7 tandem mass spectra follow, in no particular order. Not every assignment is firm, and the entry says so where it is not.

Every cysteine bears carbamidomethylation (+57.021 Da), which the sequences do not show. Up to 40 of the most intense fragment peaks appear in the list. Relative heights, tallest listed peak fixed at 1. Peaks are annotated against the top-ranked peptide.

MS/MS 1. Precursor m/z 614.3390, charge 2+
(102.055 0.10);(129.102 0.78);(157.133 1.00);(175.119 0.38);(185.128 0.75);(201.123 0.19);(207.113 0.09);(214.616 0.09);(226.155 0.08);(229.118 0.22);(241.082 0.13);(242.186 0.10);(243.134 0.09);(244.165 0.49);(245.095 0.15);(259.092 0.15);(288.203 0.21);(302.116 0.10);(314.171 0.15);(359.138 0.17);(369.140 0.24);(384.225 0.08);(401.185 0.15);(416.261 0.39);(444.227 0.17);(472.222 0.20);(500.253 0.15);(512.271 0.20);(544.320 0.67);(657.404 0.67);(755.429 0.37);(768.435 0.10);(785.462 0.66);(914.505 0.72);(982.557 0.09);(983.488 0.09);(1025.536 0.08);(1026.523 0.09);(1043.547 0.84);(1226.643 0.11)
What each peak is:
- 102.055: E immonium
- 157.133: a2
- 175.119: y1
- 185.128: b2
- 241.082: int EE-H2O
- 243.134: int LE
- 259.092: int EE
- 288.203: y2
- 314.171: b3
- 416.261: y3
- 544.320: y4
- 657.404: y5
- 768.435: y6-NH3
- 785.462: y6
- 914.505: y7
- 1025.536: y8-H2O
- 1026.523: y8-NH3
- 1043.547: y8
Peptide call: ALEEQLQQIR
How sure: firm
Modifications: none
Chemical formula: C52H90N16O18
From protein: Keratin, type I cytoskeletal 10 (KRT10, P13645)
Organism: Homo sapiens
Observed mass: 1226.663 Da
Order not shown by the fragments: A1-L2

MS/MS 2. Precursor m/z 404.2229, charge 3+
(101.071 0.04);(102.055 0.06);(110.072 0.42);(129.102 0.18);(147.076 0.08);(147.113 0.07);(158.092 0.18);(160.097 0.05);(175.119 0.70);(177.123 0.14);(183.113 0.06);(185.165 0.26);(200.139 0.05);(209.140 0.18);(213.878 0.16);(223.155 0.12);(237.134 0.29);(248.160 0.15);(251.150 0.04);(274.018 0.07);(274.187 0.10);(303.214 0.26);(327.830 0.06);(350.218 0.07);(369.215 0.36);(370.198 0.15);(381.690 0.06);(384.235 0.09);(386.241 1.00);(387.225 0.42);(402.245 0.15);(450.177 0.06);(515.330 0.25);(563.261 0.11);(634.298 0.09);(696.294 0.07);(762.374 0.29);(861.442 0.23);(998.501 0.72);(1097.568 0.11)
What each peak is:
- 101.071: Q immonium
- 102.055: E immonium
- 110.072: H immonium
- 158.092: y1-NH3
- 175.119: y1
- 185.165: a2
- 209.140: int VH-CO
- 237.134: int VH
- 303.214: y2
- 350.218: b3
- 381.690: y6^2
- 762.374: y6
- 861.442: y7
- 998.501: y8
- 1097.568: y9
Peptide call: LVHVSQEDKR
How sure: firm
Modifications: none
Chemical formula: C51H87N17O17
From protein: Dynamin-1-like protein (DNM1L, O00429)
Organism: Homo sapiens
Observed mass: 1209.647 Da
Order not shown by the fragments: S5-D8

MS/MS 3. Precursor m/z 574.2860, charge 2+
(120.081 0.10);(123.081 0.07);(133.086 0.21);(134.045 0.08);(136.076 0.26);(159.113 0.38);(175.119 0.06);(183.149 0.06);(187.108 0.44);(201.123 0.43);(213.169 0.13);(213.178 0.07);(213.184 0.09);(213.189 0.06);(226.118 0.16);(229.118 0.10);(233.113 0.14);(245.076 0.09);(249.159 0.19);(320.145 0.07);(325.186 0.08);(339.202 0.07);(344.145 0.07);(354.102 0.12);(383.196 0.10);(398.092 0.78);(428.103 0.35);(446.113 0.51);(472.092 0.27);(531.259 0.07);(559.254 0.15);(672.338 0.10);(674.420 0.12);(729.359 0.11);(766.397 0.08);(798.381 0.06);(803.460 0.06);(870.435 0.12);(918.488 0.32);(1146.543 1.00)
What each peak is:
- 134.045: y1
- 233.113: y2
- 320.145: y3
- 531.259: a5
- 559.254: b5
- 672.338: b6
- 729.359: b7
Peptide call: LGCEVLGVSVD
How sure: good
Modifications: only the fixed ones
Chemical formula: C48H82N12O18S
From protein: Peroxiredoxin-2 (PRDX2, P32119)
Organism: Homo sapiens
Observed mass: 1146.557 Da
Order not shown by the fragments: L1-V5

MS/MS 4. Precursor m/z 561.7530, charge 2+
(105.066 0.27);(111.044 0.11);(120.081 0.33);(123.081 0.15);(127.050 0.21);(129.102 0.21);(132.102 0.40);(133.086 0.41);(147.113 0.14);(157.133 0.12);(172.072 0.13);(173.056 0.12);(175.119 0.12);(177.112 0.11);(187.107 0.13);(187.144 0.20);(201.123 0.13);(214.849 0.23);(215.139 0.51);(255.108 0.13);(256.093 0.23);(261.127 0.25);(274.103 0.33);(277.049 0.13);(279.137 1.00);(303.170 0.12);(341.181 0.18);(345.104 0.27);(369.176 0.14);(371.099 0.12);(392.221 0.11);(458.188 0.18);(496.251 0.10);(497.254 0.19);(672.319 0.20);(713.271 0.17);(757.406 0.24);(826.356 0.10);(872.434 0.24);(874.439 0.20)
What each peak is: nothing assigned
Peptide call: none found
Observed mass: 1121.491 Da

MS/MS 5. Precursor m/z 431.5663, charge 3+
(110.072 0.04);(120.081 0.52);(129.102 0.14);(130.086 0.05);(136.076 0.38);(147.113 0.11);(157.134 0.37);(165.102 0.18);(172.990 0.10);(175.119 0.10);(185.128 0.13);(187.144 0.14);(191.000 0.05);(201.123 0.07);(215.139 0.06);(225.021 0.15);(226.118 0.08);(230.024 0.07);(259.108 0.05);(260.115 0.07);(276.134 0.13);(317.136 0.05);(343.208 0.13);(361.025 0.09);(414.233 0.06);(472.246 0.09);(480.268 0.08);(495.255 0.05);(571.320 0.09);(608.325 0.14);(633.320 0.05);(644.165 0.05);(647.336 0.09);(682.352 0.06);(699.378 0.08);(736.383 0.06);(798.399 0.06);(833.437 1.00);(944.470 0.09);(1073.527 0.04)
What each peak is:
- 110.072: H immonium
- 120.081: F immonium
- 157.134: a2
- 175.119: y1
- 185.128: b2
- 226.118: int QP
- 276.134: int FQ
- 343.208: y3
- 480.268: y4
- 608.325: y5
- 736.383: y6
- 833.437: y7
- 944.470: y8-NH3
Peptide call: ALFQPQQHPAR
How sure: firm
Modifications: none
Chemical formula: C58H89N19O15
From protein: Phenylalanine--tRNA ligase alpha subunit (FARSA, Q9Y285)
Organism: Homo sapiens
Observed mass: 1291.677 Da
Order not shown by the fragments: A1-L2, F3-Q4, P9-A10

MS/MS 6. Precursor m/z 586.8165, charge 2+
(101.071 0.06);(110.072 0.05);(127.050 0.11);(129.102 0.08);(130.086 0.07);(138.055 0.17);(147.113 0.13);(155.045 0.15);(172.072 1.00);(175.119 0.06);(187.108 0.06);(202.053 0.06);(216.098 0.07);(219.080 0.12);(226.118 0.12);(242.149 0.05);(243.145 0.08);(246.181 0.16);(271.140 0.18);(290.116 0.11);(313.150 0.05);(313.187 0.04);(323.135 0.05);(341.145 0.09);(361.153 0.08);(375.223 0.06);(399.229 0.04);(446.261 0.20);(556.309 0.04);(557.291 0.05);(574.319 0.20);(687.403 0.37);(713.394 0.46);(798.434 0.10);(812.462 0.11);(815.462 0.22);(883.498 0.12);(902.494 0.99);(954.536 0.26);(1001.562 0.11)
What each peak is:
- 101.071: Q immonium
- 129.102: y1-H2O
- 130.086: y1-NH3
- 147.113: y1
- 155.045: b2-NH3
- 172.072: b2
- 187.108: int VS
- 216.098: int SQ
- 242.149: int QL
- 243.145: a3
- 246.181: y2
- 271.140: b3
- 313.187: int LQA
- 341.145: b4-NH3
- 375.223: y3
- 399.229: y7-H2O^2
- 446.261: y4
- 556.309: y5-H2O
- 557.291: y5-NH3
- 574.319: y5
- 687.403: y6
- 798.434: y7-NH3
- 815.462: y7
- 902.494: y8
- 1001.562: y9
Peptide call: GNVSQLQAEVK
How sure: firm
Modifications: none
Chemical formula: C49H85N15O18
From protein: Kinesin-like protein KIF15 (KIF15, Q9NS87)
Organism: Homo sapiens
Observed mass: 1171.618 Da
Order not shown by the fragments: G1-N2

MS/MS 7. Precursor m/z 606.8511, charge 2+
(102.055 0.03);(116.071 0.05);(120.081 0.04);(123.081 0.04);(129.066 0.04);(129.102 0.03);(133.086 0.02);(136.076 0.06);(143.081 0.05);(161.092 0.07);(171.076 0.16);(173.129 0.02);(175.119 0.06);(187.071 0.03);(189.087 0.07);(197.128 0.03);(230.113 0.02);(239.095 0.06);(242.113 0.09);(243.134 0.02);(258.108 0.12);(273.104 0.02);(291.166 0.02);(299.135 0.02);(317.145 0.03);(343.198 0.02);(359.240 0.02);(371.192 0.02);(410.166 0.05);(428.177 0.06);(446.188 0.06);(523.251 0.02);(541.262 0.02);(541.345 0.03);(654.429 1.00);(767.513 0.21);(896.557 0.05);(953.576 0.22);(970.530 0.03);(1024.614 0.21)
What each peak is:
- 102.055: E immonium
- 129.066: int AG
- 161.092: a2
- 171.076: b2-H2O
- 175.119: y1
- 187.071: int GE
- 189.087: b2
- 197.128: int PV
- 230.113: int TAG
- 242.113: b3-H2O
- 243.134: int EI
- 258.108: int AGE
- 299.135: b4-H2O
- 317.145: b4
- 359.240: y3
- 371.192: int AGEI
- 428.177: b5-H2O
- 446.188: b5
- 541.262: b6-H2O
- 654.429: y6
- 767.513: y7
- 896.557: y8
- 953.576: y9
- 1024.614: y10
Peptide call: STAGEIPVVAIR
How sure: firm
Modifications: none
Chemical formula: C53H93N15O17
From protein: Protein disulfide-isomerase A3 (PDIA3, P30101)
Organism: Homo sapiens
Observed mass: 1211.688 Da
Order not shown by the fragments: S1-T2, P7-V9, A10-I11

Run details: Organism of origin: Homo sapiens. Digestion of the proteins employed trypsin. The mass spectrometer was Q Exactive HF. Peaks come from MaxQuant's processed lists, in which most multiply charged fragments are given as 1+.